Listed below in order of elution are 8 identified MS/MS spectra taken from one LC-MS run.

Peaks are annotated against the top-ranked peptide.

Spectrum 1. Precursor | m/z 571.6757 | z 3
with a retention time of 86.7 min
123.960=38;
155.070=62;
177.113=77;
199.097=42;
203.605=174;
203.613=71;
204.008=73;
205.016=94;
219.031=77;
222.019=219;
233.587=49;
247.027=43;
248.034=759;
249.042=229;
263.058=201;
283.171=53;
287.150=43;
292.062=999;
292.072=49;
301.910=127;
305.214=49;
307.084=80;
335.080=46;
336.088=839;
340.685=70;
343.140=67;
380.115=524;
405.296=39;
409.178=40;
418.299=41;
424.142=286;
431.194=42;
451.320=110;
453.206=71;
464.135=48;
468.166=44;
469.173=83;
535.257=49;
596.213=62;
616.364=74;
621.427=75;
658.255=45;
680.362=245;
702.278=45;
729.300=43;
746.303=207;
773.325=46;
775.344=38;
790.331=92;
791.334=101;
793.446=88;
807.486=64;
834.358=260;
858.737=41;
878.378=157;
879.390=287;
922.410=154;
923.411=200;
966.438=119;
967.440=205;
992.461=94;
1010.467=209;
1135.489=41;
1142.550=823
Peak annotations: 451.32 [y1]; 621.43 [y3]; 807.49 [y5]; 418.30 [b1]; 680.36 [b3]; 793.45 [b4]; 616.36 [b3-CH4SO]; 305.21 [cleaved tag]
Leading candidate: [TMTpro]-LM[Oxidation]DLLGEGLK[TMTpro] (0.90)

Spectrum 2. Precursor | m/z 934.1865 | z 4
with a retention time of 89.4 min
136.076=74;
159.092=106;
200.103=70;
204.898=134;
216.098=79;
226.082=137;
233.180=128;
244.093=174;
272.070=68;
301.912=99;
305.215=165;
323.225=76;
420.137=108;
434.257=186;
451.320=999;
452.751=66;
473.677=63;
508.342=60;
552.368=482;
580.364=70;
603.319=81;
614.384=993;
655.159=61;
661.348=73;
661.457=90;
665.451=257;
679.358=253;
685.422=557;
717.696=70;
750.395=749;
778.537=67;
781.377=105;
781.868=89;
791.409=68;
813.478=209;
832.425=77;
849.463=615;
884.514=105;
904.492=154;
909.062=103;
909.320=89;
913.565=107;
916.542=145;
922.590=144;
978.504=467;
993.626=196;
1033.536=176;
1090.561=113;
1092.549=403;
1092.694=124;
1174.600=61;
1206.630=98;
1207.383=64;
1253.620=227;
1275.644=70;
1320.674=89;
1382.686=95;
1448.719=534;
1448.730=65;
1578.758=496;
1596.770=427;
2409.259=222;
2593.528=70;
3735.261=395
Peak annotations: 451.32 [y1]; 614.38 [y2]; 685.42 [y3]; 813.48 [y4]; 884.51 [y5]; 434.26 [b1]; 679.36 [b4]; 750.40 [b5]; 849.46 [b6]; 978.50 [b7]; 1092.55 [b8]; 1448.72 [b11]; 661.35 [b4-H2O]; 200.10 [int AQ]; 216.10 [int EN-CO]; 226.08 [int EN-H2O]; 244.09 [int EN]; 420.14 [int MQC[Carbamidomethyl]]; 136.08 [Imm-Y]; 159.09 [Imm-W]; 305.22 [cleaved tag]
Leading candidate: [TMTpro]-EGTSAVENLNEMQC[Carbamidomethyl]MWFQTEC[Carbamidomethyl]AQAYK[TMTpro] (0.90)
Apparently also in the isolation window: [TMTpro]-ELEDLEGYQNTIVAGSLITK[TMTpro], charge 3, m/z 934.52; its peaks: 552.37 [y2]; 665.45 [y3]; 778.54 [y4]; 791.41 [b4]; 904.49 [b5]; 922.59 [y6]; 993.63 [y7]; 1033.54 [b6]; 1090.56 [b7]; 1092.69 [y8]; 1253.62 [b8]; 1596.77 [b11]

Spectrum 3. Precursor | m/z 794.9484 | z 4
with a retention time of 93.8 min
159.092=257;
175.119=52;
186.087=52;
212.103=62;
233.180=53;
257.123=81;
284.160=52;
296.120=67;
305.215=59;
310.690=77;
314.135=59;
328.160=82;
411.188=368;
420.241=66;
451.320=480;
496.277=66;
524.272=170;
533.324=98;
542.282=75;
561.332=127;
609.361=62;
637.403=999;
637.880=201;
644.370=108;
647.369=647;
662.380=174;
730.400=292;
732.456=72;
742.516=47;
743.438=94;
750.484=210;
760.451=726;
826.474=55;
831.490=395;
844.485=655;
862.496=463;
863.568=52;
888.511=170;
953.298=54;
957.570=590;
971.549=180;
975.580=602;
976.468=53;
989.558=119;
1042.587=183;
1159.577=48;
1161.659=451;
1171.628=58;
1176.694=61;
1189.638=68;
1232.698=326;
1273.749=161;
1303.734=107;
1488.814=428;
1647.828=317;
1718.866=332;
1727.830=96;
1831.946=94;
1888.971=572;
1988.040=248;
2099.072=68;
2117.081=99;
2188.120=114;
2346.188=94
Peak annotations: 451.32 [y1]; 637.40 [y2]; 750.48 [y3]; 863.57 [y4]; 1176.69 [y7]; 1273.75 [y8]; 561.33 [b3]; 662.38 [b4]; 862.50 [b6]; 975.58 [b7]; 1161.66 [b8]; 1232.70 [b9]; 1303.73 [b10]; 1488.81 [b12]; 310.69 [y2-NH3++]; 644.37 [b4-H2O]; 743.44 [b5-H2O]; 844.49 [b6-H2O]; 957.57 [b7-H2O]; 186.09 [int GQ]; 257.12 [int AAN]; 314.14 [int PTD]; 328.16 [int AANA]; 411.19 [int PPTD]; 524.27 [int PPTDL]; 159.09 [Imm-W]; 305.22 [cleaved tag]
Leading candidate: [TMTpro]-AGQTVTIWAANAGVTASPPTDLIWK[TMTpro] (0.99)

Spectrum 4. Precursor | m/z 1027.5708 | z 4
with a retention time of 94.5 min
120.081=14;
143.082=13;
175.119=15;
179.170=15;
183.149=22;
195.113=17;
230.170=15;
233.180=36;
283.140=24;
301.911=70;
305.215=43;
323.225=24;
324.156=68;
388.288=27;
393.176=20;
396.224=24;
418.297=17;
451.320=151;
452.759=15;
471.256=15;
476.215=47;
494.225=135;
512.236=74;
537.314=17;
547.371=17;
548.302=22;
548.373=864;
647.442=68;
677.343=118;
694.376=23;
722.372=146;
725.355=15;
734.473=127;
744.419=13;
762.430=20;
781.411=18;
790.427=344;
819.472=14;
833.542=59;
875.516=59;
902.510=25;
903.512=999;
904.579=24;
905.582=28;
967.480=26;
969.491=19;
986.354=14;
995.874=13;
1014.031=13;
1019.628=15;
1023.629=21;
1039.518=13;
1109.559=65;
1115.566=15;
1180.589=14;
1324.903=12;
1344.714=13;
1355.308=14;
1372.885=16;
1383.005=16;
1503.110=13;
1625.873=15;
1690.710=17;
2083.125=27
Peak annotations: 451.32 [y1]; 548.37 [y2]; 647.44 [y3]; 734.47 [y4]; 833.54 [y5]; 904.58 [y6]; 548.30 [b3]; 677.34 [b4]; 790.43 [b5]; 903.51 [b6]; 762.43 [a5]; 875.52 [a6]; 143.08 [int AA]; 195.11 [int PP]; 283.14 [int PAN]; 324.16 [int PPE]; 396.22 [int IPAN]; 512.24 [int PPEST]; 305.22 [cleaved tag]
Leading candidate: [TMTpro]-GGEELLPPESTPIPANLSQNLEAAAATQVAVSVPK[TMTpro] (0.90)

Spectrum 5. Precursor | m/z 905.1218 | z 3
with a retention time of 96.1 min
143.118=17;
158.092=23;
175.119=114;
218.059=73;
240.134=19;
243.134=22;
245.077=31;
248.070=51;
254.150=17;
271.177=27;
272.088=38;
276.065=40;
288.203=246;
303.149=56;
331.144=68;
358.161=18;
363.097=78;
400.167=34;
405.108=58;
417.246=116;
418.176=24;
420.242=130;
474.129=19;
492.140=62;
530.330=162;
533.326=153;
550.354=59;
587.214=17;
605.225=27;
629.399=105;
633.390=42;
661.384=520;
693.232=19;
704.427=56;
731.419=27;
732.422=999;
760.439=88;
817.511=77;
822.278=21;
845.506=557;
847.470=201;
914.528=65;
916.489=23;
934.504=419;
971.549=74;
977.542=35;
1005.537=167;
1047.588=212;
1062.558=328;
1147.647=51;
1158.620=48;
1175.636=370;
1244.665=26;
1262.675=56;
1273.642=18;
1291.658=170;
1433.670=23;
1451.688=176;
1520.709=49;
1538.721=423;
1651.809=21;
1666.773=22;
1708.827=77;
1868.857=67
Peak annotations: 175.12 [y1]; 288.20 [y2]; 417.25 [y3]; 530.33 [y4]; 629.40 [y5]; 760.44 [y6]; 847.47 [y7]; 934.50 [y8]; 1047.59 [y9]; 1291.66 [y11]; 1451.69 [y12]; 1538.72 [y13]; 1651.81 [y14]; 1708.83 [y15]; 1868.86 [y16]; 420.24 [b1]; 533.33 [b2]; 661.38 [b3]; 732.42 [b4]; 845.51 [b5]; 1005.54 [b6]; 1062.56 [b7]; 1175.64 [b8]; 1262.68 [b9]; 1666.77 [b12]; 158.09 [y1-NH3]; 271.18 [y2-NH3]; 916.49 [y8-H2O]; 1273.64 [y11-H2O]; 1433.67 [y12-H2O]; 1158.62 [b8-NH3]; 1244.67 [b9-H2O]; 1520.71 [b11-NH3]; 633.39 [a3]; 704.43 [a4]; 817.51 [a5]; 977.54 [a6]; 1147.65 [a8]; 218.06 [int C[Carbamidomethyl]G]; 243.13 [int EL]; 245.08 [int DE]; 248.07 [int SC[Carbamidomethyl]]; 276.07 [int C[Carbamidomethyl]D]; 331.14 [int IC[Carbamidomethyl]G]; 358.16 [int DEL]; 363.10 [int SC[Carbamidomethyl]D]; 405.11 [int C[Carbamidomethyl]DE]; 418.18 [int C[Carbamidomethyl]GIS]; 492.14 [int SC[Carbamidomethyl]DE]
Leading candidate: [TMTpro]-DLQAIC[Carbamidomethyl]GISC[Carbamidomethyl]DELSSMVLELR (0.99)

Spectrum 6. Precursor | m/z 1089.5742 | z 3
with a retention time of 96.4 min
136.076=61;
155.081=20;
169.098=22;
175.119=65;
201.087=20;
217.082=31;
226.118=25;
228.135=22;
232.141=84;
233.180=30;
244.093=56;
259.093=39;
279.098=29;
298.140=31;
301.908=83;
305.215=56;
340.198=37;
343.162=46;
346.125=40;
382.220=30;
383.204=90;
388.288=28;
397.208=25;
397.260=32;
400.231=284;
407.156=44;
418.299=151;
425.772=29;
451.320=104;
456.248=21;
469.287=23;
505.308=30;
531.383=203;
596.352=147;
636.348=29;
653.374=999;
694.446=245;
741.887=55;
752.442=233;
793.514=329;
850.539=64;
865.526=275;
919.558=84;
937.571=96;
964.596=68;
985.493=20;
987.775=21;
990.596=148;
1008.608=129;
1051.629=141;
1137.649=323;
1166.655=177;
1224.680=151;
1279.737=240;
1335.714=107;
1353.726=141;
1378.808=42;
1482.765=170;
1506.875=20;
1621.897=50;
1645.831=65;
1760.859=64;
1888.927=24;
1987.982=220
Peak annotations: 175.12 [y1]; 232.14 [y2]; 400.23 [y4]; 596.35 [y6]; 653.37 [y7]; 752.44 [y8]; 865.53 [y9]; 964.60 [y10]; 1051.63 [y11]; 1166.66 [y12]; 1279.74 [y13]; 1378.81 [y14]; 1506.88 [y15]; 1621.90 [y16]; 418.30 [b1]; 531.38 [b2]; 694.45 [b3]; 793.51 [b4]; 850.54 [b5]; 937.57 [b6]; 1008.61 [b7]; 1137.65 [b8]; 1224.68 [b9]; 1353.73 [b10]; 1482.77 [b11]; 1645.83 [b12]; 1760.86 [b13]; 1888.93 [b14]; 1987.98 [b15]; 382.22 [y4-H2O]; 383.20 [y4-NH3]; 636.35 [y7-NH3]; 919.56 [b6-H2O]; 990.60 [b7-H2O]; 1335.71 [b10-H2O]; 155.08 [int GP]; 169.10 [int PA]; 201.09 [int AE]; 217.08 [int ES]; 226.12 [int PAG]; 228.14 [int QV]; 244.09 [int DQ]; 259.09 [int EE]; 279.10 [int YD]; 343.16 [int DQV]; 346.13 [int ESE]; 407.16 [int YDQ]; 456.25 [int DQVL]; 136.08 [Imm-Y]; 305.22 [cleaved tag]
Leading candidate: [TMTpro]-IIYVGSAESEEYDQVLDSVLVGPVPAGR (0.99)

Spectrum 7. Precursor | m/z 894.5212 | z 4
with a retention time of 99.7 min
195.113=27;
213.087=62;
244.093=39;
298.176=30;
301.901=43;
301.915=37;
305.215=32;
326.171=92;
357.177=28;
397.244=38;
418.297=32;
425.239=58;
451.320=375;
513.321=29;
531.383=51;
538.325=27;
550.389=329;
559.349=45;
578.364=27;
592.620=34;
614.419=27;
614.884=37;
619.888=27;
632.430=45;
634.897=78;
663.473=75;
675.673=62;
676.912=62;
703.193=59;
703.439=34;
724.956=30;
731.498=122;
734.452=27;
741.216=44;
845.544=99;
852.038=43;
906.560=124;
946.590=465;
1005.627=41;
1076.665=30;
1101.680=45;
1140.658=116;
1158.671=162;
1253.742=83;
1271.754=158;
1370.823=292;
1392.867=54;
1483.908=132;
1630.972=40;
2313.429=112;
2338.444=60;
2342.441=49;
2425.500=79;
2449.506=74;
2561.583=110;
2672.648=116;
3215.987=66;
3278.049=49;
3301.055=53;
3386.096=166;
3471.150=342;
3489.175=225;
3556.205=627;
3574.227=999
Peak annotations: 451.32 [y1]; 550.39 [y2]; 663.47 [y3]; 906.56 [y5]; 1005.63 [y6]; 1076.67 [y7]; 418.30 [b1]; 531.38 [b2]; 632.43 [b3]; 731.50 [b4]; 845.54 [b5]; 946.59 [b6]; 1158.67 [b8]; 1271.75 [b9]; 1370.82 [b10]; 1483.91 [b11]; 1630.97 [b12]; 614.42 [b3-H2O]; 1140.66 [b8-H2O]; 1253.74 [b9-H2O]; 326.17 [int PDL]; 357.18 [int DQL]; 425.24 [int PDLV]; 538.33 [int PDLVL]; 305.22 [cleaved tag]
Leading candidate: [TMTpro]-LITVNTPDLVLFVGEALVGNEAVDQLVK[TMTpro] (0.99)

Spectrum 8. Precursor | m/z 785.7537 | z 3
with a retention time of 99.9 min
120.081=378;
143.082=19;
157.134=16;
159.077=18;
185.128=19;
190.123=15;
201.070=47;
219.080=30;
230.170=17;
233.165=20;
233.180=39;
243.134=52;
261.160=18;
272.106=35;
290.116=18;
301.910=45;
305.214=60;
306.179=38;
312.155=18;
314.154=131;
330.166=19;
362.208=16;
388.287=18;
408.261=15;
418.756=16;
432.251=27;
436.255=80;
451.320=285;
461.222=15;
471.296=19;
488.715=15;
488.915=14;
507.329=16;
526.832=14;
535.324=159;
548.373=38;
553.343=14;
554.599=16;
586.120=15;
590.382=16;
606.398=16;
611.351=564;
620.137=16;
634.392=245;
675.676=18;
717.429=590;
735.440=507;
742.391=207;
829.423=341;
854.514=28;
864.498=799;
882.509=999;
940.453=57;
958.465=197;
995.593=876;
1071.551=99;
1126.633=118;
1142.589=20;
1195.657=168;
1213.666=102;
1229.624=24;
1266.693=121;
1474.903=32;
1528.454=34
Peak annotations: 451.32 [y1]; 611.35 [y2]; 306.18 [y2++]; 742.39 [y3]; 829.42 [y4]; 958.47 [y5]; 1071.55 [y6]; 1142.59 [y7]; 1229.62 [y8]; 436.26 [b1]; 535.32 [b2]; 634.39 [b3]; 735.44 [b4]; 882.51 [b5]; 995.59 [b6]; 1126.63 [b7]; 1213.67 [b8]; 940.45 [y5-H2O]; 717.43 [b4-H2O]; 864.50 [b5-H2O]; 1195.66 [b8-H2O]; 1266.69 [b9-H2O]; 408.26 [a1]; 507.33 [a2]; 606.40 [a3]; 854.51 [a5]; 157.13 [int AL-CO]; 159.08 [int SA]; 185.13 [int AL]; 201.07 [int MS-H2O]; 219.08 [int MS]; 233.17 [int FL-CO]; 243.13 [int LE]; 261.16 [int FL]; 272.11 [int MSA-H2O]; 290.12 [int MSA]; 312.16 [int LES-H2O]; 330.17 [int LES]; 362.21 [int TFL]; 120.08 [Imm-F]; 305.21 [cleaved tag]
Leading candidate: [TMTpro]-MVVTFLMSALESMC[Carbamidomethyl]K[TMTpro] (0.99)

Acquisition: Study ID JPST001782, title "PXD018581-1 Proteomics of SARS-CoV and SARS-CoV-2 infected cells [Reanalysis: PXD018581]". Samples were multiplexed with TMT labelling, so each run holds several conditions. The sample: organism: Homo sapiens; strain: H1299; material: cells. The peptides come from proteins digested with trypsin. These spectra were measured on Q Exactive HF-X.